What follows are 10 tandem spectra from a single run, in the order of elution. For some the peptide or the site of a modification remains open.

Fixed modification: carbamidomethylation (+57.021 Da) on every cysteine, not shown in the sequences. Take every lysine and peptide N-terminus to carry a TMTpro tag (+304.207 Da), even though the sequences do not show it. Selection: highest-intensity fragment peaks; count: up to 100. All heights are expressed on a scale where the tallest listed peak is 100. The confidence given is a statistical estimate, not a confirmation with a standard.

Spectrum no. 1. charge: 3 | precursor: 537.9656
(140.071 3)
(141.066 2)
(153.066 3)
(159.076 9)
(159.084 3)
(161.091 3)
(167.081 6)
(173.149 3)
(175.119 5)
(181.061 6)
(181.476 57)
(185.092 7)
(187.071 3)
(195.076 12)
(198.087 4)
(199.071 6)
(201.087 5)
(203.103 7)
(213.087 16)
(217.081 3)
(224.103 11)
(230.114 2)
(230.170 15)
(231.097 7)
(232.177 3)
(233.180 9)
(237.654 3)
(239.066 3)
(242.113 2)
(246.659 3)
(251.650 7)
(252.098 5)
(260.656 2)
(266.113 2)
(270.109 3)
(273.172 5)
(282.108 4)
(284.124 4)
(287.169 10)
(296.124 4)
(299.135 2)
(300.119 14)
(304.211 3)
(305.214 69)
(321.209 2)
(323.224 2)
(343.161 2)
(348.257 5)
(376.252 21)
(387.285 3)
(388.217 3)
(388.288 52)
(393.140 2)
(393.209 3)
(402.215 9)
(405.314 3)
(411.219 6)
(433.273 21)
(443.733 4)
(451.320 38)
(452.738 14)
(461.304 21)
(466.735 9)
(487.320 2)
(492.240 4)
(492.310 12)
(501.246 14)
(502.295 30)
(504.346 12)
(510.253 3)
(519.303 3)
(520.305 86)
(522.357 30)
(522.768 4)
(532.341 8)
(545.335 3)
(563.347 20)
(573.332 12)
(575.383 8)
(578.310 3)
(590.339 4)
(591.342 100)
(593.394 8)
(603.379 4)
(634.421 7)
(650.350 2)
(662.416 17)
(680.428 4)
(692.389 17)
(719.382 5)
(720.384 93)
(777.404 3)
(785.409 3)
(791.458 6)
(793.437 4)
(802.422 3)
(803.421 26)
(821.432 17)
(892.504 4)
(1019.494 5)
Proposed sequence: AGSAETES(-h2o)AAK
How sure: very weak
Alternative assignments: AGSAET(-h2o)ESAAK [very weak]; AGSAETE(-h2o)SAAK [very weak]
From protein: Neuromodulin (Gap43, P06837); Precursor neutral mass: 1610.875 Da
Annotated peaks, assuming the first:
- y1, 451.320
- y2, 522.357
- y3, 593.394
- y4, 662.416
- y5, 791.458
- y6, 892.504
- b1, 376.252
- b2, 433.273
- b3, 520.305
- b4, 591.342
- b5, 720.384
- b6, 821.432
- b8, 1019.494
- y2-H2O, 504.346
- y3-H2O, 575.383
- b3-H2O, 502.295
- b4-H2O, 573.332
- b6-H2O, 803.421
- a1, 348.257
- a3, 492.310
- a4, 563.347
- a5, 692.389
- a6, 793.437
- int. S(-h2o)A, 141.066
- int. SA, 159.076
- int. ES(-h2o)-H2O, 181.061
- int. ES(-h2o), 199.071
- int. AE, 201.087
- int. ET-CO, 203.103
- int. ET-H2O, 213.087
- int. ET, 231.097
- int. ES(-h2o)A-H2O, 252.098
- int. ES(-h2o)A, 270.109
- int. TES(-h2o)-H2O, 282.108
- int. TES(-h2o), 300.119
- tag ion, 305.214

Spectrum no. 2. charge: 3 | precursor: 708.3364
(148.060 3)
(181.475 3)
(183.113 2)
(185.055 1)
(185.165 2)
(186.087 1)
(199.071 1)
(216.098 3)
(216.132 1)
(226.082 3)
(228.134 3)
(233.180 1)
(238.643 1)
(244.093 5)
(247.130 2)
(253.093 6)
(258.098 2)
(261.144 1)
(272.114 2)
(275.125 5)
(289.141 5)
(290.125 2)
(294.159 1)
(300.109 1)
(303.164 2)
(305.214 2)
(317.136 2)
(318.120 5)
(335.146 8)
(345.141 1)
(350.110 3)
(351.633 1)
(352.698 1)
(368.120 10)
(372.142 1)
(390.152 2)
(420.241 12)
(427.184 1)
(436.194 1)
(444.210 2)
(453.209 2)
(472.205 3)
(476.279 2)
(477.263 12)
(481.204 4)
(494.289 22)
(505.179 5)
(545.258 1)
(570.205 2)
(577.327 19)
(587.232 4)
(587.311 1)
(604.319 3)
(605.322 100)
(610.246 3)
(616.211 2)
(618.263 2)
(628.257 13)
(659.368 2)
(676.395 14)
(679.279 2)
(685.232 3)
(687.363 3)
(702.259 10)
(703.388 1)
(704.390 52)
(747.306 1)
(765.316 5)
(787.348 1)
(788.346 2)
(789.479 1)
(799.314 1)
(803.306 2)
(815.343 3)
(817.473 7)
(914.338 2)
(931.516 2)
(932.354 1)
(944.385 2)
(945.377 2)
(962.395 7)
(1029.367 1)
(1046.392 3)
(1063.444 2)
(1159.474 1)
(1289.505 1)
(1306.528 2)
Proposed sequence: unassigned
Precursor neutral mass: 2121.987 Da

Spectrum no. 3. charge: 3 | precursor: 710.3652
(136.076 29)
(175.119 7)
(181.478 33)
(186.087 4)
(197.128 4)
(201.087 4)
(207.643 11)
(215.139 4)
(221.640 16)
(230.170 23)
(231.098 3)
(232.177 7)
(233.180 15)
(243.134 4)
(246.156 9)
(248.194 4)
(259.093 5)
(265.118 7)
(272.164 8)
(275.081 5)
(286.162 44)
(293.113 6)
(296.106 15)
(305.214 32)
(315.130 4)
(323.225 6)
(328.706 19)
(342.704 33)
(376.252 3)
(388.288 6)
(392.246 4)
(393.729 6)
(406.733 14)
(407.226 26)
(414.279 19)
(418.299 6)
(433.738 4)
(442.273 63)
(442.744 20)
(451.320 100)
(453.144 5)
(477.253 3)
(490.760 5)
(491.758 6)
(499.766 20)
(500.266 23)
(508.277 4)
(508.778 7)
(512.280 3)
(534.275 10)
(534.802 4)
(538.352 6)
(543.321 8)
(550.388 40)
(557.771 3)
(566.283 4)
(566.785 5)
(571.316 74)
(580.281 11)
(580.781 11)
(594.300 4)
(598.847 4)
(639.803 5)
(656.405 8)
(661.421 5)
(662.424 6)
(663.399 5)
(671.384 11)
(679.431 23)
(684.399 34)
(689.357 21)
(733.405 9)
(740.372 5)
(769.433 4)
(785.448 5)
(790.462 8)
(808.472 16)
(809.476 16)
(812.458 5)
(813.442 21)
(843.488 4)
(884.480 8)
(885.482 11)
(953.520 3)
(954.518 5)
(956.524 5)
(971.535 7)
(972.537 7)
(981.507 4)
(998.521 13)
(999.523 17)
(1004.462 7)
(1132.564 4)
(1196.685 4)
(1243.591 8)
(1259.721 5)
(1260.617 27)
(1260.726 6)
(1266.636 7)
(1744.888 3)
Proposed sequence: HELQ(deam)ANCYEEVK
How sure: very strong
Mass error: -0.9 ppm; Backbone bonds with an ion: 11 of 11; Precursor neutral mass: 2128.074 Da; Order taken from the database: none
Annotated peaks:
- y1, 451.320
- y2, 550.388
- y3, 679.431
- y4, 808.472
- y5, 971.535
- y6(2+), 566.283
- b1, 442.273
- b1(2+), 221.640
- b2, 571.316
- b2(2+), 286.162
- b3, 684.399
- b3(2+), 342.704
- b4, 813.442
- b4(2+), 407.226
- b5, 884.480
- b5(2+), 442.744
- b6, 998.521
- b6(2+), 499.766
- y3-H2O, 661.421
- y4-H2O, 790.462
- y5-H2O, 953.520
- y5-NH3, 954.518
- y6-NH3(2+), 557.771
- b5-H2O(2+), 433.738
- b6-H2O(2+), 490.760
- a1, 414.279
- a2, 543.321
- a3, 656.405
- a4, 785.448
- int. AN, 186.087
- int. Q(deam)A, 201.087
- int. EL-CO, 215.139
- int. EE-CO, 231.098
- int. EL, 243.134
- int. EE, 259.093
- int. YE-CO, 265.118
- int. NC, 275.081
- int. YE, 293.113
- int. Q(deam)AN, 315.130
- int. CYE, 453.144
- imm Y, 136.076
- tag ion, 305.214
- b6(2+)+i, 500.266
- y6(2+)+i, 566.785
- y4+i, 809.476
- y5+i, 972.537

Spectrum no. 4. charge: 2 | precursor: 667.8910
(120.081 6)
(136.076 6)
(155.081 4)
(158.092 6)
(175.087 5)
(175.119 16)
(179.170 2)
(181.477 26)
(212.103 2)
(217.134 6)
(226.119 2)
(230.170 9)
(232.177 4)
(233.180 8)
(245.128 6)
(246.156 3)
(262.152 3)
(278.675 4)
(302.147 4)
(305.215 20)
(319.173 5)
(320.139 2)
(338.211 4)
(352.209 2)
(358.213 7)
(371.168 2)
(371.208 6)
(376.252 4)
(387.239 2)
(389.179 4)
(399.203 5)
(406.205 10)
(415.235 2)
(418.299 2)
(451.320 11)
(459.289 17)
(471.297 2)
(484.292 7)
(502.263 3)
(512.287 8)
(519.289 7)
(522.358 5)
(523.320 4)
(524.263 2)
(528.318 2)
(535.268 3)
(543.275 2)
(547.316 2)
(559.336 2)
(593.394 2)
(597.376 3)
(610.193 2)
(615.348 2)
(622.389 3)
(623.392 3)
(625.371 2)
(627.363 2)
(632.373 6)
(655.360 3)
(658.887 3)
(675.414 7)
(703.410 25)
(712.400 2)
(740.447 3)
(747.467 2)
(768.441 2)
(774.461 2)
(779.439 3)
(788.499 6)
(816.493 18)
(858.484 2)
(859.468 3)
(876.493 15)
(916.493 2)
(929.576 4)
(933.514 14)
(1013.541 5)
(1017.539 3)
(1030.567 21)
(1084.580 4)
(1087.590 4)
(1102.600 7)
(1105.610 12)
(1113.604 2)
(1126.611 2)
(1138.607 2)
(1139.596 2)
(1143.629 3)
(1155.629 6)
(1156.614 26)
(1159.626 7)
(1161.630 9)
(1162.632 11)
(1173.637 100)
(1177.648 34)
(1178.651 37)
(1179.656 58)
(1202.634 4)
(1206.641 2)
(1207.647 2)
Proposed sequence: PGPFLLSGSR
How sure: very strong
Mass error: -0.3 ppm; Backbone bonds with an ion: 9 of 9; Precursor neutral mass: 1333.767 Da; Order taken from the database: none
Annotated peaks:
- y1, 175.119
- y2, 262.152
- y3, 319.173
- y4, 406.205
- y5, 519.289
- y6, 632.373
- y7, 779.439
- y8, 876.493
- y9, 933.514
- b2, 459.289
- b4, 703.410
- b5, 816.493
- b6, 929.576
- y1-NH3, 158.092
- y2-NH3, 245.128
- y3-NH3, 302.147
- y4-NH3, 389.179
- y5-NH3, 502.263
- y6-NH3, 615.348
- y8-H2O, 858.484
- y8-NH3, 859.468
- y9-NH3, 916.493
- a4, 675.414
- a5, 788.499
- parent-H2O(2+), 658.887
- int. PFL, 358.213
- int. GPFL, 415.235
- int. PFLL, 471.297
- imm F, 120.081
- tag ion, 305.215

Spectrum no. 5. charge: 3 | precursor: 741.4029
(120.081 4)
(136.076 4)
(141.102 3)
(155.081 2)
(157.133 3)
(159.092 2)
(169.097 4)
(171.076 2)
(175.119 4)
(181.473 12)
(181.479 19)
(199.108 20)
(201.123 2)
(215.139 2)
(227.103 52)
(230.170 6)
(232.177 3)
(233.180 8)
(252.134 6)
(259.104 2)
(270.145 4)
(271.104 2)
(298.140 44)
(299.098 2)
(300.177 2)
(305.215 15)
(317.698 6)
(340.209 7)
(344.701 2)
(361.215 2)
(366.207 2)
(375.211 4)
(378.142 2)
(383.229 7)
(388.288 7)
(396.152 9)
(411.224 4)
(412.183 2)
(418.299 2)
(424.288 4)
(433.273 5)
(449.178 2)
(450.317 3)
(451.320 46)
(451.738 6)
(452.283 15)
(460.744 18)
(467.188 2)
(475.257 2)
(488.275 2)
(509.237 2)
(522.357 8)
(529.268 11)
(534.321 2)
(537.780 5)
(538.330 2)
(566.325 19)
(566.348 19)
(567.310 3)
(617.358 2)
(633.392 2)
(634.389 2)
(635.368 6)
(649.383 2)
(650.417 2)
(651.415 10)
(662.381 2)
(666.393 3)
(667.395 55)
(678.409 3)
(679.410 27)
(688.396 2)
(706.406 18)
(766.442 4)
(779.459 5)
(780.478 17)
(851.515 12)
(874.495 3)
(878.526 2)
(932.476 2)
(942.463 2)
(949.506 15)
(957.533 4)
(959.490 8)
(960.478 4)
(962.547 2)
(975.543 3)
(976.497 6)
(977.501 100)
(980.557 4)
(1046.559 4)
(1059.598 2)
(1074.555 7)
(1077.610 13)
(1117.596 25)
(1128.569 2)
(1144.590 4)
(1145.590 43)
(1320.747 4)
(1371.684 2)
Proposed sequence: FNISN(-nh3)GGPAPEAITDK
How sure: moderate
Precursor neutral mass: 2221.187 Da
Annotated peaks:
- y1, 451.320
- y2, 566.348
- y3, 667.395
- y4, 780.478
- y5, 851.515
- y6, 980.557
- y7, 1077.610
- b1, 452.283
- b2, 566.325
- b3, 679.410
- b4, 766.442
- b7, 977.501
- b8, 1074.555
- b9, 1145.590
- b11, 1371.684
- y3-H2O, 649.383
- y6-H2O, 962.547
- y7-H2O, 1059.598
- b3-NH3, 662.381
- b7-H2O, 959.490
- b7-NH3, 960.478
- b9-NH3, 1128.569
- a1, 424.288
- a2, 538.330
- a3, 651.415
- a7, 949.506
- a8, 1046.559
- a9, 1117.596
- int. PA-CO, 141.102
- int. GP, 155.081
- int. PA, 169.097
- int. PE-CO, 199.108
- int. IS, 201.123
- int. IT, 215.139
- int. PE, 227.103
- int. ISN(-nh3), 298.140
- int. SN(-nh3)GG, 299.098
- int. PEAI, 411.224
- int. NISN(-nh3), 412.183
- imm F, 120.081
- tag ion, 305.215

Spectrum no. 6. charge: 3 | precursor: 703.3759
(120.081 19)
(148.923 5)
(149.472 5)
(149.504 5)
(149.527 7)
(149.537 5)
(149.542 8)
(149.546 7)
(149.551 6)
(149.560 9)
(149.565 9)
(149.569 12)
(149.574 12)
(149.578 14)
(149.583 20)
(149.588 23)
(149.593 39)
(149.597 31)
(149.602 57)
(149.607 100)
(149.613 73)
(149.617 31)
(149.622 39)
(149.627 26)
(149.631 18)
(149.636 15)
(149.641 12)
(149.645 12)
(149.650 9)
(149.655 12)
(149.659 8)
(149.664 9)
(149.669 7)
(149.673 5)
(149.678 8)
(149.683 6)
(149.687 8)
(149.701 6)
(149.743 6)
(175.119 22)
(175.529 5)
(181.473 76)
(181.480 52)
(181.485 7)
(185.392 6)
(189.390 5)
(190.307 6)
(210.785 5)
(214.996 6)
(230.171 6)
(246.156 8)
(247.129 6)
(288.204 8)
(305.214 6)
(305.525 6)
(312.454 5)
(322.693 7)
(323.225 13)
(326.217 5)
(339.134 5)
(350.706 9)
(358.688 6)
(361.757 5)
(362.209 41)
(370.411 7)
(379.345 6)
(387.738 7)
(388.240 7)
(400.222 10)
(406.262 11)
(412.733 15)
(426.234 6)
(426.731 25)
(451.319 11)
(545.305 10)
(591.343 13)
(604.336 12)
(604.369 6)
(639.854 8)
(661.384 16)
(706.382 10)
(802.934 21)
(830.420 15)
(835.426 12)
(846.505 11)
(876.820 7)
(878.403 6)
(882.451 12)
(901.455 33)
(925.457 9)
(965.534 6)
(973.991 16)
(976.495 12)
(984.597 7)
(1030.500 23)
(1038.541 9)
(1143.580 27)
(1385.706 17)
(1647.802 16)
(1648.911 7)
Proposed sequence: RFDEILEAS(-h2o)DGIMVAR
How sure: weak
Alternative assignments: RFDEILEASD(-h2o)GIMVAR [weak]
Precursor neutral mass: 2107.106 Da
Annotated peaks, assuming the first:
- y1, 175.119
- y2, 246.156
- y8, 830.420
- y9, 901.455
- y10, 1030.500
- y11, 1143.580
- y13, 1385.706
- y15, 1647.802
- b3(2+), 362.209
- b4(2+), 426.731
- b5, 965.534
- b7(2+), 604.336
- b8(2+), 639.854
- b13(2+), 882.451
- b3-NH3, 706.382
- b4-NH3, 835.426
- imm F, 120.081
- tag ion, 305.214

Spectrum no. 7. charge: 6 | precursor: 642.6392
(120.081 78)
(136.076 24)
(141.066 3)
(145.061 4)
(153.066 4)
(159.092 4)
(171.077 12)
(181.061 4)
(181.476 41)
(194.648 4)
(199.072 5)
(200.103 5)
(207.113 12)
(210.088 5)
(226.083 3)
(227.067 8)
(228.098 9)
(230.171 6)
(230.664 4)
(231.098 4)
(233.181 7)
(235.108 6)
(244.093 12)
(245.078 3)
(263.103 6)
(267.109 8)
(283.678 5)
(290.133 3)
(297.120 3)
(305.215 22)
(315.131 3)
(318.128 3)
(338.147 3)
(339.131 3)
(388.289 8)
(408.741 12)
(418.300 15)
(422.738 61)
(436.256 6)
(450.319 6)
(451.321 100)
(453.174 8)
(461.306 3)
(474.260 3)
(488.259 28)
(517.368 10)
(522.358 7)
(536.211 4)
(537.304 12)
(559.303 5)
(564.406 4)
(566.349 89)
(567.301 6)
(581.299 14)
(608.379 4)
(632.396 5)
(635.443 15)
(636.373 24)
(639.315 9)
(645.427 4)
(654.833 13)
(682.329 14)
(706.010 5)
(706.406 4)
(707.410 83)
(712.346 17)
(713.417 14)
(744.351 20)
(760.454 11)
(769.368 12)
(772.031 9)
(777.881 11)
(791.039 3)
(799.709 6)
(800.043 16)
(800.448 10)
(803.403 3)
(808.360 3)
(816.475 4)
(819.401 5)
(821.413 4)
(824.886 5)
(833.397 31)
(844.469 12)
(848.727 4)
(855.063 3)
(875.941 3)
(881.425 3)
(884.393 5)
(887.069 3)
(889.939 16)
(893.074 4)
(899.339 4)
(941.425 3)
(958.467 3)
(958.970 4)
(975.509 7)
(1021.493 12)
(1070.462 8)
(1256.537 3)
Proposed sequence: MTVAHMWFDNQIHEADTTEDQSGTSFDK at M+1
How sure: very strong
Backbone bonds with an ion: 21 of 27; Precursor neutral mass: 3849.792 Da (M+1 peak); Order taken from the database: T17-D20, Q21-T24
Annotated peaks:
- y1, 451.321
- y2, 566.349
- y2(2+), 283.678
- y3, 713.417
- y4, 800.448
- b1, 436.256
- b2, 537.304
- b3, 636.373
- b4, 707.410
- b5, 844.469
- b5(2+), 422.738
- b6, 975.509
- b6(2+), 488.259
- b7(2+), 581.299
- b8(2+), 654.833
- b9(2+), 712.346
- b10(2+), 769.368
- b11(2+), 833.397
- b12(2+), 889.939
- b13(2+), 958.467
- b13(3+), 639.315
- b14(3+), 682.329
- b15(3+), 706.010
- b16(3+), 744.351
- b20(3+), 893.074
- b11-NH3(2+), 824.886
- b12-NH3(2+), 881.425
- a3, 608.379
- a5, 816.475
- int. SG, 145.061
- int. SF-CO, 207.113
- int. ED-H2O, 227.067
- int. TE, 231.098
- int. SF, 235.108
- int. DQ, 244.093
- int. ED, 245.078
- int. FD, 263.103
- int. HE, 267.109
- int. MW-CO, 290.133
- int. MW, 318.128
- int. HEA, 338.147
- int. HEAD, 453.174
- imm F, 120.081
- imm W, 159.092
- tag ion, 305.215
- b13(2+)+i, 958.970

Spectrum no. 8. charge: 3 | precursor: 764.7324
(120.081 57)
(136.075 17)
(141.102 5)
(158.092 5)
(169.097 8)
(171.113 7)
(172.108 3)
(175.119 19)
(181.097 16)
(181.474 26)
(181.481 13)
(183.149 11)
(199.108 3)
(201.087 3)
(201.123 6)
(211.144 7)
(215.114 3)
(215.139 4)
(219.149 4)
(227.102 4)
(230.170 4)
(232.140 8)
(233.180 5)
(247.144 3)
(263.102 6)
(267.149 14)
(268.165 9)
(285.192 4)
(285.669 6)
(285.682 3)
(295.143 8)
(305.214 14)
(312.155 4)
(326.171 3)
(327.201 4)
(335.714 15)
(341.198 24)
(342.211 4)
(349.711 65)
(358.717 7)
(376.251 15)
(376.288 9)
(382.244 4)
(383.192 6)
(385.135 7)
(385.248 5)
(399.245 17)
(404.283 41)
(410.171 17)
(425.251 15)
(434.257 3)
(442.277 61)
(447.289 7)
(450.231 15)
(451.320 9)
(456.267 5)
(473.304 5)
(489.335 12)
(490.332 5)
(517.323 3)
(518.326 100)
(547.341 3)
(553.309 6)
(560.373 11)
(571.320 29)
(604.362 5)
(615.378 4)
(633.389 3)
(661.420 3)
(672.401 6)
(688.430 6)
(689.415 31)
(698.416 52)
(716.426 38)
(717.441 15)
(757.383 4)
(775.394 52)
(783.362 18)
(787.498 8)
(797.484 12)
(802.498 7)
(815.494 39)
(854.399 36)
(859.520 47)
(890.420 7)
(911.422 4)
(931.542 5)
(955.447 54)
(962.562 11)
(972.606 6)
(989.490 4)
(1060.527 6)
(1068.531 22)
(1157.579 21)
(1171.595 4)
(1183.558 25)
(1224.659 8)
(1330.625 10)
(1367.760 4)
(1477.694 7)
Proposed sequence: VNPTVFFDITAD(-h2o)DEPLGR
How sure: weak
Alternative assignments: VNPTVFFDITADD(-h2o)EPLGR [weak]
From protein: Peptidyl-prolyl cis-trans isomerase A (Ppia, P17742); Precursor neutral mass: 2291.175 Da
Annotated peaks, assuming the first:
- y1, 175.119
- y2, 232.140
- y4, 442.277
- y5, 571.320
- y7, 783.362
- y8, 854.399
- y9, 955.447
- y10, 1068.531
- y11, 1183.558
- y12, 1330.625
- y13, 1477.694
- b1, 404.283
- b2, 518.326
- b3, 615.378
- b4, 716.426
- b5, 815.494
- b6, 962.562
- b8, 1224.659
- y1-NH3, 158.092
- y2-NH3, 215.114
- y4-NH3, 425.251
- y5-H2O, 553.309
- b4-H2O, 698.416
- b5-H2O, 797.484
- a1, 376.288
- a2, 490.332
- a4, 688.430
- a5, 787.498
- int. LG, 171.113
- int. PT-H2O, 181.097
- int. PL-CO, 183.149
- int. PT, 199.108
- int. TV, 201.123
- int. PL, 211.144
- int. IT, 215.139
- int. VF-CO, 219.149
- int. EP, 227.102
- int. VF, 247.144
- int. FD, 263.102
- int. FF-CO, 267.149
- int. PLG, 268.165
- int. FF, 295.143
- int. ITAD(-h2o), 383.192
- int. TAD(-h2o)D, 385.135
- int. FFD, 410.171
- imm F, 120.081
- tag ion, 305.214

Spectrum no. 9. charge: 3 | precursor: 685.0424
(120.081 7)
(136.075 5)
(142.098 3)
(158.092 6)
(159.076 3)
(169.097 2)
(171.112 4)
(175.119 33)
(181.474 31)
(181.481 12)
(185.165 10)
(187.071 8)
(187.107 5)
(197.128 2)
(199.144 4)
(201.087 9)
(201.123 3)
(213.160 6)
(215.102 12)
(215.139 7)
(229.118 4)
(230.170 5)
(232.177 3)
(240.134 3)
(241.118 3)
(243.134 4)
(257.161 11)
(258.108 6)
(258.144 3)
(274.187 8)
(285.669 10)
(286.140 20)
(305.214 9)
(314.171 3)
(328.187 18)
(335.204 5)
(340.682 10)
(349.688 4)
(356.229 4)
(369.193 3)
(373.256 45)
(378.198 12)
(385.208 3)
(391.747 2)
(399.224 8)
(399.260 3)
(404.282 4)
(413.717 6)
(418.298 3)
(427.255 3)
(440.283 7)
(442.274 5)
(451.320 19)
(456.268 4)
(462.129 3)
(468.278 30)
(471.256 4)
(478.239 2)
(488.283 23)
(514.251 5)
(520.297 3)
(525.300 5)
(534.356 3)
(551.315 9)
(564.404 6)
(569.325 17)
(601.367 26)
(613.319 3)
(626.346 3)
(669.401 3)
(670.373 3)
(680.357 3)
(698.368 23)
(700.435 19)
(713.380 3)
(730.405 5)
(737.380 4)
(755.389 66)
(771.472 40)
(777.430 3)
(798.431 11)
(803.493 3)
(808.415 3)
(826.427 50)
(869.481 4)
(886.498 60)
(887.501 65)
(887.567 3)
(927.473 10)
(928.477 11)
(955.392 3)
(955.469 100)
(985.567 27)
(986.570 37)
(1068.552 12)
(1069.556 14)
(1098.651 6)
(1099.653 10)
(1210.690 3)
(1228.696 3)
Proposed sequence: YTEGAELVDAVLDVVR
How sure: very strong
Mass error: -0.5 ppm; Backbone bonds with an ion: 15 of 15; Precursor neutral mass: 2052.105 Da; Order taken from the database: none
Annotated peaks:
- y1, 175.119
- y2, 274.187
- y3, 373.256
- y4, 488.283
- y5, 601.367
- y6, 700.435
- y7, 771.472
- y8, 886.498
- y9, 985.567
- y10, 1098.651
- b1, 468.278
- b2, 569.325
- b3, 698.368
- b4, 755.389
- b5, 826.427
- b6, 955.469
- b7, 1068.552
- y1-NH3, 158.092
- y2-NH3, 257.161
- y3-NH3, 356.229
- y4-NH3, 471.256
- b2-H2O, 551.315
- b3-H2O, 680.357
- b4-H2O, 737.380
- b5-H2O, 808.415
- a1, 440.283
- a3, 670.373
- a5, 798.431
- a6, 927.473
- int. EG-CO, 159.076
- int. AV, 171.112
- int. LV-CO, 185.165
- int. EG, 187.071
- int. VD-CO, 187.107
- int. VV, 199.144
- int. AE, 201.087
- int. LD-CO, 201.123
- int. LV, 213.160
- int. VD, 215.102
- int. EL-CO, 215.139
- int. LD, 229.118
- int. EL, 243.134
- int. EGA, 258.108
- int. VDA, 286.140
- int. AEL, 314.171
- int. LVD, 328.187
- int. VDAV, 385.208
- int. LVDA, 399.224
- int. VLDV, 427.255
- imm Y, 136.075
- tag ion, 305.214
- y8+i, 887.501
- b7+i, 1069.556

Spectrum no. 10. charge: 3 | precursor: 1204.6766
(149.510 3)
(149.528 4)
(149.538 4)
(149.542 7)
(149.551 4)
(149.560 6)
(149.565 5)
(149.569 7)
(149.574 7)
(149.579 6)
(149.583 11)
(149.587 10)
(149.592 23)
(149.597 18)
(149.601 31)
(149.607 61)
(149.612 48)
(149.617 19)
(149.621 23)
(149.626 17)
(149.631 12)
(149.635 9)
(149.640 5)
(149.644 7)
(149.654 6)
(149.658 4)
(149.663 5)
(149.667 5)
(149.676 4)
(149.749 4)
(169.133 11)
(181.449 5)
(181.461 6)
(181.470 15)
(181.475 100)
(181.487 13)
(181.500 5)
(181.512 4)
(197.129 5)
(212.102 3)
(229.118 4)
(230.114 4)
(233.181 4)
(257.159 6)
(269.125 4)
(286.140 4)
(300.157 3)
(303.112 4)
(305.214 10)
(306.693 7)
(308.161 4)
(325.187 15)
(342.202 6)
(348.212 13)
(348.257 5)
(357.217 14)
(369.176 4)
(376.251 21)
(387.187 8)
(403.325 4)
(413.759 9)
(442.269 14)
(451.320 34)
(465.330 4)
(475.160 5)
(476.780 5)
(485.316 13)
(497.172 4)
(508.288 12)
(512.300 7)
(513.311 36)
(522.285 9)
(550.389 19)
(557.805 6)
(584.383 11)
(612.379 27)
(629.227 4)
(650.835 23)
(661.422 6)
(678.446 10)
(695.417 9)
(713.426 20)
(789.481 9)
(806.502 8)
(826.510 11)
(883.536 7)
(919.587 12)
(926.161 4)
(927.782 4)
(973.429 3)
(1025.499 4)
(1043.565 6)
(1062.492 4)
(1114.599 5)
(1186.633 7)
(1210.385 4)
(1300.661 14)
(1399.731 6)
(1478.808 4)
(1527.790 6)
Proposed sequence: AHVTLGCAADVQPVQTGLDLLDILQQVK at M+1
How sure: very strong
Backbone bonds with an ion: 16 of 27; From protein: 2',3'-cyclic-nucleotide 3'-phosphodiesterase (Cnp, P16330); Precursor neutral mass: 3611.008 Da (M+1 peak); Order taken from the database: A9-D10, P13-I23
Annotated peaks:
- y1, 451.320
- y2, 550.389
- y3, 678.446
- y4, 806.502
- y5, 919.587
- b1, 376.251
- b2, 513.311
- b2(2+), 257.159
- b3, 612.379
- b3(2+), 306.693
- b4, 713.426
- b4(2+), 357.217
- b5, 826.510
- b5(2+), 413.759
- b6, 883.536
- b6(2+), 442.269
- b7, 1043.565
- b7(2+), 522.285
- b8, 1114.599
- b8(2+), 557.805
- b10, 1300.661
- b10(2+), 650.835
- b11, 1399.731
- b12, 1527.790
- y3-NH3, 661.422
- y4-NH3, 789.481
- b4-H2O, 695.417
- b4-H2O(2+), 348.212
- a1, 348.257
- a2, 485.316
- a3, 584.383
- int. ADV, 286.140
- int. CAA, 303.112
- int. VQP, 325.187
- int. LDL, 342.202
- int. TGLD, 387.187
- tag ion, 305.214

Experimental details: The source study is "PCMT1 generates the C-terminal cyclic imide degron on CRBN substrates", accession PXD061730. Organisms in this study: Homo sapiens and Mus musculus. Urea lysis, reduction and alkylation, methanol-chloroform precipitation, Lys-C/trypsin digestion, TMTpro 16-plex labelling, high-pH reverse-phase fractionation into 20 pooled fractions, LC-MS/MS on an Orbitrap Eclipse. The sample: run type: fraction series; material: hippocampus; tmt channels: wild type and Crbn knockout mice (4 each); fraction: 10. The sample was digested using trypsin. Fragmentation was carried out by HCD, with Orbitrap Eclipse as the instrument.